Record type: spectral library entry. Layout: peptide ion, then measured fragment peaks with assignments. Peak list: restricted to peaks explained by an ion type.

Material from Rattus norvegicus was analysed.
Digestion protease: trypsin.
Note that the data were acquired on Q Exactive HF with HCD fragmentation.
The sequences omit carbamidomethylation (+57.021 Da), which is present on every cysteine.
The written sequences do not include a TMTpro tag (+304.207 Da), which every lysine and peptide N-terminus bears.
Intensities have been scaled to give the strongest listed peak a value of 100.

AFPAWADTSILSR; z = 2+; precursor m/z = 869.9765
158.093		7 = y1-NH3
159.092		27 = imm. W
169.097		7 = int(PA)
175.119		31 = y1
245.124		9 = y2-NH3
258.124		5 = int(AW)
262.151		8 = y2
284.160		8 = int(TSI-H2O)
302.171		6 = int(TSI)
305.214		19 = tag ion
348.257		37 = a1
355.176		13 = int(PAW)
358.208		10 = y3-NH3
373.151		7 = int(WAD)
375.235		8 = y3
376.251		98 = b1
426.214		10 = int(PAWA)
488.319		6 = y4
495.325		21 = a2
523.320		46 = b2
541.241		16 = int(PAWAD)
575.351		9 = y5
658.389		9 = y6-H2O
676.399		100 = y6
691.410		33 = b4
791.427		8 = y7
862.464		10 = y8
877.489		8 = b5
1048.543		9 = y9
1119.579		7 = y10
1216.632		32 = y11
1363.701		10 = y12
Assignment confidence: very high, 99%

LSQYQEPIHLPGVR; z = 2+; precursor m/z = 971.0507
136.076		12 = imm. Y
155.082		14 = int(PG)
175.119		62 = y1
251.151		14 = int(IH)
305.215		90 = tag ion
348.203		23 = int(PIH)
390.304		65 = a1
411.236		36 = y4-NH3
418.299		100 = b1
428.262		77 = y4
461.287		12 = int(PIHL)
505.331		19 = b2
541.347		18 = y5
633.391		26 = b3
678.404		12 = y6
692.372		11 = b9-NH3(2+)
888.543		52 = y8
924.511		16 = b5
1053.555		26 = b6
Assignment confidence: very high, 99%